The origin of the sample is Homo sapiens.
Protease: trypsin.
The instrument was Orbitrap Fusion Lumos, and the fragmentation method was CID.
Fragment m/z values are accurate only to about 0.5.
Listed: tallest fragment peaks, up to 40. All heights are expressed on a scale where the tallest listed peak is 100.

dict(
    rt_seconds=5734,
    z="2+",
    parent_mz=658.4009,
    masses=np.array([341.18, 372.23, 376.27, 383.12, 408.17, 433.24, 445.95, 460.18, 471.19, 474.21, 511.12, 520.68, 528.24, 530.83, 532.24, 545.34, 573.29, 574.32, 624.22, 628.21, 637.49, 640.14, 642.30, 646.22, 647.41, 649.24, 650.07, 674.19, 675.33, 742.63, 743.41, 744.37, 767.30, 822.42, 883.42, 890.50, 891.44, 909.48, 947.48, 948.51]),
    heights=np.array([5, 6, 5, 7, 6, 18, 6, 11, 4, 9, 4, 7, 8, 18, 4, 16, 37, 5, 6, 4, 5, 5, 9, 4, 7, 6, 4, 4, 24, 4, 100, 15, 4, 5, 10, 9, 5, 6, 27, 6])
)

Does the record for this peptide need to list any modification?
Yes, the peptide bears a TMT 6/10/11-plex tag on K11.

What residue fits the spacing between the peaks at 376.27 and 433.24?
Gap: 56.97 | Match: glycine (G) | Residue mass: 57.02

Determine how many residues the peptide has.
Its length is 11 residues.

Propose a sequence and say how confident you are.
#1 VGVIGFPNVGK(+229.16) [0.99]

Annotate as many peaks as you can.
341.18 → a4
372.23 → y5++
376.27 → y1
408.17 → b5-H2O
433.24 → y2
474.21 → y7++
530.83 → y8++
532.24 → y3
545.34 → a6
573.29 → b6
574.32 → b6 13C
646.22 → y4
743.41 → y5
744.37 → y5 13C
767.30 → b8-NH3
883.42 → b9
890.50 → y6
891.44 → y6 13C
947.48 → y7
948.51 → y7 13C